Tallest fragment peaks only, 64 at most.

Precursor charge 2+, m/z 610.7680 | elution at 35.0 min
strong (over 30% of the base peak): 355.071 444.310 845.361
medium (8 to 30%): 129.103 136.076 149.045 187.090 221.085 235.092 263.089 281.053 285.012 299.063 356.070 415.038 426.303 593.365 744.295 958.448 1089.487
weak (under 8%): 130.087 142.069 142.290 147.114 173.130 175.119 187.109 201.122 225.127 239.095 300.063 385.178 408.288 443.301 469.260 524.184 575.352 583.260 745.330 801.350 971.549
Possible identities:
1. MMITC(+57.02)DFFR (prob. 0.99)
PTMs: carbamidomethylation on C5 | Formula: C53H81N13O14S3 | Explained intensity: 22% | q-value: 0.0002 | Precursor neutral mass: 1219.521 Da | Residues the ladder does not order: T4-D6
Marked peaks: y1 +R (175.119), y3 +FF (469.260), y6 +TC(+57.02)D (845.361), y7 +I (958.448), y8 +M (1089.487), b2 +MM (263.089), a2 (235.092), internal TC(+57.02)DF (524.184)

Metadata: Experimental condition: organism: Plasmodium falciparum; strain: NF54; extract: streptavidin pull-down of biotinylated proteins; method: nanoLC-MS/MS Orbitrap Exploris 480 DDA positive mode. Digested with trypsin. Which fragmentation method? HCD.